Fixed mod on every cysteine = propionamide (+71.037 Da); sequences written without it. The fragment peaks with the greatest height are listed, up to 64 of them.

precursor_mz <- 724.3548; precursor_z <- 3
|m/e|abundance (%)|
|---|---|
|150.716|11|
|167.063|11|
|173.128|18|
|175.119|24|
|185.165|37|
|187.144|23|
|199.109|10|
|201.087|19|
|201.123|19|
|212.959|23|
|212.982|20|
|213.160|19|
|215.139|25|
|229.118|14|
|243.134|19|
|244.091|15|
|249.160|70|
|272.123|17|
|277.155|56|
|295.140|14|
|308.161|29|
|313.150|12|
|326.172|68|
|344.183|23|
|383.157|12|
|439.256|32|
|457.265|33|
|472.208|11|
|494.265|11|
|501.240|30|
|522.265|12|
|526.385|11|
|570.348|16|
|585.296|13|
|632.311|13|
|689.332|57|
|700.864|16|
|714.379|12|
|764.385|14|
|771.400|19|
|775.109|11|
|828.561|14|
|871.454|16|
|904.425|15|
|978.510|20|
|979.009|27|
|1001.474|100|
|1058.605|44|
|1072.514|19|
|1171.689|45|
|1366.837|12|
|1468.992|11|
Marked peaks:
y1: 175.119
y7: 632.311
y8: 689.332
y10: 904.425
y11: 1001.474
y11^2+: 501.240
y12: 1072.514
b2: 243.134
b3: 344.183
b4: 457.265
b5: 570.348
b3-18: 326.172
b4-18: 439.256
a2: 215.139
int(AEA): 272.123
int(PSQ-18): 295.140
int(PSQ): 313.150
Sequence: [+27.9949]-LTTIIEEAEAAPSQGGGASGQR 40% / none of these 60%
Precursor neutral mass: 2170.043 Da

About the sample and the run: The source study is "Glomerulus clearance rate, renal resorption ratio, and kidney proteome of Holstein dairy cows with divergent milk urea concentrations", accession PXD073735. The analysed material came from Bos taurus. Experimental condition: strain: German Holstein; material: kidney cortex and medulla; medium: total mixed ration, 15% crude protein. Proteins were proteolysed with trypsin. Which instrument? Q Exactive HF.